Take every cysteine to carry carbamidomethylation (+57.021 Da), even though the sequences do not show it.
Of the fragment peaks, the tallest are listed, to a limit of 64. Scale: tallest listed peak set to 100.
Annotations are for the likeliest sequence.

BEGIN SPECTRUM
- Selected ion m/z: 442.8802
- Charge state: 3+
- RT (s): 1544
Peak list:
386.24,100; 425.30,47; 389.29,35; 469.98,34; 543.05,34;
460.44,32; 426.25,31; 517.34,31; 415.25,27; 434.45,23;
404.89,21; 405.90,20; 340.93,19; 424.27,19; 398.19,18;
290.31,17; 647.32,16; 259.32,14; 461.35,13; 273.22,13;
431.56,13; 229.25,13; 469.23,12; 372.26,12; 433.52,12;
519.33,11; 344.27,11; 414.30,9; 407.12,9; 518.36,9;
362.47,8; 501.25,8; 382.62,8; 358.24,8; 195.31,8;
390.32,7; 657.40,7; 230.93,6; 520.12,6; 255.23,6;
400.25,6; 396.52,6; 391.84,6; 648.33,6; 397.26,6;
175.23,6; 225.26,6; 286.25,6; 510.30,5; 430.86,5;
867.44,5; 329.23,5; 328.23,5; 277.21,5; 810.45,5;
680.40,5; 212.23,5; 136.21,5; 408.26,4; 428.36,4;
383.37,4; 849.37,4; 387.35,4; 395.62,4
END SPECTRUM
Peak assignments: 136.21 imm Y, 175.23 y1, 372.26 y3-NH3, 389.29 y3, 390.32 y3 M+1, 469.98 b7++, 501.25 b4-NH3 or y4-NH3, 517.34 b8-H2O++ or y8-H2O++
Candidates:
1. M[Oxidation]QEIYQELTR (prob. 45%)
2. anything else (prob. 55%)

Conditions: The biological source of the sample is Homo sapiens. Sample details: strain: MCF-10A; material: cells, GFP-CELF1 immunoprecipitate gel band; genotype: overexpression of GFP-tagged wild-type CELF1; extract: trypsin digest. Digestion: trypsin. The fragmentation method was CID, and the measurements were made on Orbitrap Fusion Lumos. Fragments were measured at unit resolution, so match them within 0.5 m/z.